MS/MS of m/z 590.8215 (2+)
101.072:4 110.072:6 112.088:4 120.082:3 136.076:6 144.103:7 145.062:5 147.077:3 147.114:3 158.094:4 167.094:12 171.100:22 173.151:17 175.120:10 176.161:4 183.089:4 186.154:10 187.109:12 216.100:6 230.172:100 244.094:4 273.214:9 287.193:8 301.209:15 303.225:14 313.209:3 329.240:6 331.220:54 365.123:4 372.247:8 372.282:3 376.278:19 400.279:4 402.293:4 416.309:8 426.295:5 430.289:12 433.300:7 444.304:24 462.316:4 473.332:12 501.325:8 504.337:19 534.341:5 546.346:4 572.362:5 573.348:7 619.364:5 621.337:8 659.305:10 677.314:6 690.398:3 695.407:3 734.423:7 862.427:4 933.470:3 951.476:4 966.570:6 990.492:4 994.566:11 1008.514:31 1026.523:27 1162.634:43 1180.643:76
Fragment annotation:
230.172,intact tag
273.214,a1
301.209,b1
376.278,y1
433.300,y2
504.337,y3
619.364,y4
659.305,b4-H2O
677.314,b4
862.427,y6-H2O
1180.643,precursor
Ranking:
1. (+229.16)-AC(+57.02)TDAGK(+229.16): highly likely, 90%
Modified residues: a TMT 6/10/11-plex tag on the N-terminus, carbamidomethylation on C2 and a TMT 6/10/11-plex tag on K7 | Chemical formula: C43[13C]8H87N11[15N]2O16S | Precursor mass error: -3.3 ppm | Matched intensity: 35% | Bonds covered: 5 of 6 | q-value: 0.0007 | Protein match: Uncharacterized protein (CNECB9_760022, A0A1K0JR02) | Measured neutral mass: 1179.628 Da

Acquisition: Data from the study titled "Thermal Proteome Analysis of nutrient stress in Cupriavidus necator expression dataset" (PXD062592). Organism: Cupriavidus necator H16. Sample details: strain: H16; material: cells. Digestion: trypsin. Instrument used: Q Exactive. These are deconvoluted peaks, so an ion of higher charge, the precursor included, can appear at its 1+ m/z.